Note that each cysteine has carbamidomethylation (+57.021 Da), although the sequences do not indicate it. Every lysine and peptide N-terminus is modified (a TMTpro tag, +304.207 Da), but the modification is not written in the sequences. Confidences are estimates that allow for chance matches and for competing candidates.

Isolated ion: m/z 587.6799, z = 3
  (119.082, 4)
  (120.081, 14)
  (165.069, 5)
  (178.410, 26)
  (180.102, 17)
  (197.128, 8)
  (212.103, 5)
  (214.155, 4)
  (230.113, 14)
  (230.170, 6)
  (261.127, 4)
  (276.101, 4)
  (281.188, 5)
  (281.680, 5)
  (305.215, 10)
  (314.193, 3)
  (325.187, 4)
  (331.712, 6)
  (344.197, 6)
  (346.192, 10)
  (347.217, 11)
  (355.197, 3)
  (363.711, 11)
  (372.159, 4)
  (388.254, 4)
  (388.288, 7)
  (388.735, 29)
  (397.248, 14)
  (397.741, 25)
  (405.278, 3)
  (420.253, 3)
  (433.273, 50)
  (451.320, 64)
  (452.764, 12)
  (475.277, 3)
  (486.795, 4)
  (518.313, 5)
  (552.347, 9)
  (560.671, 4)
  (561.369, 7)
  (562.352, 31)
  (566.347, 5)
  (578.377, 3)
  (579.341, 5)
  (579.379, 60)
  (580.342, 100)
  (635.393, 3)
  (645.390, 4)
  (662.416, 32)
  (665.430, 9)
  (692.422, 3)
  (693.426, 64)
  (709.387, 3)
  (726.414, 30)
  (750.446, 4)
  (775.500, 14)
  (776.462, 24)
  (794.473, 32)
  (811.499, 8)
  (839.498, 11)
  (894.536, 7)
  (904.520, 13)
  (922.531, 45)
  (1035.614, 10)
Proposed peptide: QFLTQLM(+15.99)QK
Confidence in the match: confident, 99%
Formula: C67[13C]14H135N15[15N]4O21S
Calculated mass: 1760.0152 Da
Mass error: +1.5 ppm
Cleavages seen: 8 of 8
Protein: Splicing factor 3A subunit 1 (SF3A1, Q15459)
Location: 180-188
Organism: Homo sapiens
Order not fixed by the main ion series: none
Peak annotations: 120.081: immonium F, 212.103: TQ-H2O internal, 230.113: TQ internal, 261.127: LM(+15.99) internal, 276.101: M(+15.99)Q internal, 281.680: y2-NH3(2+), 305.215: intact tag, 331.712: y3-CH4SO(2+), 355.197: y3-NH3(2+), 363.711: y3(2+), 388.254: y4-CH4SO(2+), 405.278: a1, 420.253: y4(2+), 433.273: b1, 451.320: y1, 552.347: a2, 561.369: y2-H2O, 562.352: y2-NH3, 566.347: parent-CH4SO(3+), 579.379: y2, 580.342: b2, 662.416: y3-CH4SO, 665.430: a3, 693.426: b3, 709.387: y3-NH3, 726.414: y3, 775.500: y4-CH4SO, 776.462: b4-H2O, 794.473: b4, 839.498: y4, 894.536: a5, 904.520: b5-H2O, 922.531: b5, 1035.614: b6

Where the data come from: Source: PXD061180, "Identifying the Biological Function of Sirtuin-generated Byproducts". Taxon: Homo sapiens. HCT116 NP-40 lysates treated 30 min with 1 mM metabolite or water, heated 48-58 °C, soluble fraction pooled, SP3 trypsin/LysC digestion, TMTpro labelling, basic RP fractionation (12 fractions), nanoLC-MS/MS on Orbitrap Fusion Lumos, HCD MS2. Recorded for this sample: strain: HCT116; material: cell lysate; extract: soluble fraction after 48-58 °C heat gradient; multiplexed treatments: water control, O-acetyl-ADP-ribose, ADP-ribose, nicotinamide, NAD, AMP (1 mM each). Digested with trypsin. The measurements used Orbitrap Fusion Lumos as the mass spectrometer and HCD for fragmentation.